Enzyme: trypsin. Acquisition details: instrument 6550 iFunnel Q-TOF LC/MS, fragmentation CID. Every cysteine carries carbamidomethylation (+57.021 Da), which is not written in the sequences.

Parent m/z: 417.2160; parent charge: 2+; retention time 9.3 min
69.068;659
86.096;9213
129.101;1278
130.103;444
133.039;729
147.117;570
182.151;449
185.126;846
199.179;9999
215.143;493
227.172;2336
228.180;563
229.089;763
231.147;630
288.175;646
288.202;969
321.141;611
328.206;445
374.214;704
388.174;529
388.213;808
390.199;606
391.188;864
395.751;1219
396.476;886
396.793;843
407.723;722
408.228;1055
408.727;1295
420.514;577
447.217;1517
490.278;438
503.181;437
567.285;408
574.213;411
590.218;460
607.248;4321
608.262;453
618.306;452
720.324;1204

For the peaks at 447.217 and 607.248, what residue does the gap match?
Gap: 160.031 | Match: cysteine (C) with carbamidomethylation | Residue mass: 160.031

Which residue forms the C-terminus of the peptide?
Residue: lysine (K).

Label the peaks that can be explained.
y4 390.199, y5 447.217, y6 607.248, y7 720.324, b2 227.172, y1-H2O 129.101, y6-NH3 590.218, a2 199.179, Imm-L/I 86.096

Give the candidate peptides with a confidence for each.
IICGDGAK
Est. probability: 95%

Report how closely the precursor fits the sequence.
Error in ppm: +7.4 (calculated m/z 417.2129).

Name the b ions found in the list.
b2.

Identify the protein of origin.
Acetyltransferase component of pyruvate dehydrogenase complex (L484_003223, W9QG40, Morus notabilis), residues 143 to 150.

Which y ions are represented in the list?
y4, y5, y6 and y7.